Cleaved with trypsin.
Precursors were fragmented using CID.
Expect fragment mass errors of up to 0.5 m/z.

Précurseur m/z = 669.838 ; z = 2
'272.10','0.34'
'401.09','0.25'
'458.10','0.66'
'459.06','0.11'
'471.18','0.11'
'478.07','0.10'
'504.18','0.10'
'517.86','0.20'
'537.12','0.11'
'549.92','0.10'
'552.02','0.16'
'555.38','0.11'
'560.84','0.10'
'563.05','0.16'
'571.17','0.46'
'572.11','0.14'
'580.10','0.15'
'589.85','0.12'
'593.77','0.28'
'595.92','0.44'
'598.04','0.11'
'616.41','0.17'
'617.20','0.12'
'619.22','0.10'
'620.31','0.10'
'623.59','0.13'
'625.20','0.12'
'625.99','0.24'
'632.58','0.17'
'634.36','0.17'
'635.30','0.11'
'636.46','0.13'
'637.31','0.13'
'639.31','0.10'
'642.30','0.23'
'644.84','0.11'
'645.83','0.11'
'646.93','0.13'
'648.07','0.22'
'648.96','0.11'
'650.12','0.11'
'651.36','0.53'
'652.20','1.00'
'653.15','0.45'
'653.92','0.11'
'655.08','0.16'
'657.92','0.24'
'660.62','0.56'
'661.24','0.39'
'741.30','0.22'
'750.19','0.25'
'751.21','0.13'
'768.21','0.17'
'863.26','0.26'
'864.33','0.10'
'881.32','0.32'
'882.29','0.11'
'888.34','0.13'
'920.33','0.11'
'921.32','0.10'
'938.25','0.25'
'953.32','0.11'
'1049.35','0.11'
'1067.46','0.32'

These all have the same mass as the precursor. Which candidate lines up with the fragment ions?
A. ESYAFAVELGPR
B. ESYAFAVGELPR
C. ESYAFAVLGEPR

Choose C, ESYAFAVLGEPR. Compare the matched b and y ions: 7 for A, 7 for B and 11 for C.

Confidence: 99%
What each peak is:
y2 272.10
y3 401.09
y4 458.10
y5 571.17
y7 741.30
y8 888.34
b5 598.04
b7 768.21
b8 881.32
b10 1067.46
b5-H2O 580.10
b7-H2O 750.19
b8-H2O 863.26
b9-H2O 920.33
b10-H2O 1049.35
parent-H2O++ 660.62
y4 iso1 459.06
y5 iso1 572.11
b7-H2O iso1 751.21
b8-H2O iso1 864.33
b8 iso1 882.29